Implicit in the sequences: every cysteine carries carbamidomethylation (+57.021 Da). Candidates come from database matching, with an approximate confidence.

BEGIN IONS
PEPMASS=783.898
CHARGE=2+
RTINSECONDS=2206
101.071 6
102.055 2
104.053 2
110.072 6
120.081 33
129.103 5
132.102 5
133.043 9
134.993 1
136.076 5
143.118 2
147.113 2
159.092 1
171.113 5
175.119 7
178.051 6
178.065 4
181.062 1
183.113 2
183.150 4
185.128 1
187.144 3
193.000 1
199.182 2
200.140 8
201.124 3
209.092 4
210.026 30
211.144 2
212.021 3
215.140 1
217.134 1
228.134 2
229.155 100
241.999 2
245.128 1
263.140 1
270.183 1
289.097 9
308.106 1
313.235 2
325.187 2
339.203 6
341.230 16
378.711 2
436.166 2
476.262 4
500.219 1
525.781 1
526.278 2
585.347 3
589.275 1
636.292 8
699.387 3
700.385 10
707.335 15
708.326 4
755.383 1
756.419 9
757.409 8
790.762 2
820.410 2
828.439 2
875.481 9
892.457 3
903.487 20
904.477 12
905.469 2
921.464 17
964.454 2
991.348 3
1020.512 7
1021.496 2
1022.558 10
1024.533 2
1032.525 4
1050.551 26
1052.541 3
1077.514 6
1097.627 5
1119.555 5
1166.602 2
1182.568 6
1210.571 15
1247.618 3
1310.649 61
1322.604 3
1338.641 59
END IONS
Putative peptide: RLAPFNGFFCQPL (confidence 99%)
Intensity explained: 60%
Backbone bonds with an ion: 9 of 12
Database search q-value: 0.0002
Protein match: Choice-of-anchor A domain-containing protein (ACA1_157320, L8H9Z6)
Location: 1417-1429
Organism: Acanthamoeba castellanii
Interpreted peaks:
101.071 imm. Q
120.081 imm. F
132.102 y1
133.043 imm. C(cam)
185.128 int LA
211.144 y2-H2O
217.134 int PF-CO
229.155 y2
245.128 int PF
289.097 int CQ
308.106 int FC
313.235 a3
339.203 y3-H2O
341.230 b3
378.711 b7 2+
436.166 int FCQ
500.219 y4-NH3
525.781 b9 2+
585.347 b5
699.387 b6
756.419 b7
903.487 b8
1022.558 a9
1050.551 b9
1210.571 b10
1310.649 a11
1338.641 b11

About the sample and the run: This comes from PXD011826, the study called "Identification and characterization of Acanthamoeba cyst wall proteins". Taxonomy: Acanthamoeba castellanii str. Neff. Sample conditions: strain: Neff; material: purified mature cyst walls. The peptides result from digestion with trypsin.